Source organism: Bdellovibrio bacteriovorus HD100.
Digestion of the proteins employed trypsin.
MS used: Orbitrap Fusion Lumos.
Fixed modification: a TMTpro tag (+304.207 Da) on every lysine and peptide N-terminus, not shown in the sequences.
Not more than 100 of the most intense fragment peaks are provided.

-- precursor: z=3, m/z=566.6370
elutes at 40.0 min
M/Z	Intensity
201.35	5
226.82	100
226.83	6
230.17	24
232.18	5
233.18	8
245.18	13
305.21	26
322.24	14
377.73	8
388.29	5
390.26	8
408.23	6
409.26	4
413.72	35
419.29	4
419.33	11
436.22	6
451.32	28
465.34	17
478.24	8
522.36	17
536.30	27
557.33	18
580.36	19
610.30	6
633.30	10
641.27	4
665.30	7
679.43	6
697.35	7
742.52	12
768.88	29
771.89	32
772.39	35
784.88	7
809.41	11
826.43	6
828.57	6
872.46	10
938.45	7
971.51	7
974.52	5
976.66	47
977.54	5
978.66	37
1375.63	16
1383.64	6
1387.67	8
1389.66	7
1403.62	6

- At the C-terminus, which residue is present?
  The residue is lysine (K).

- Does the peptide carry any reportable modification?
  No, none.

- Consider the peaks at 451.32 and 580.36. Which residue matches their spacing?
  For a gap of 129.04, the match is glutamate (E), with residue mass 129.04.

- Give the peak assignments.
  y1 +K 451.32 | y2 +E 580.36 | y4 +EY 872.46 | b4 826.43 | b4^2+ 413.72 | b5^2+ +E 478.24 | y7-H2O^2+ 610.30 | b4-NH3 809.41 | b5-NH3 938.45 | whole tag 305.21

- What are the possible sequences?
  {"RSYDEYEK": 0.95}

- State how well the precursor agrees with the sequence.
  Against the calculated m/z of 566.6379, the error is -1.5 ppm.

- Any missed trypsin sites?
  1, on the C-terminal side of R1.

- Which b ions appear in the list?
  b4 and b5.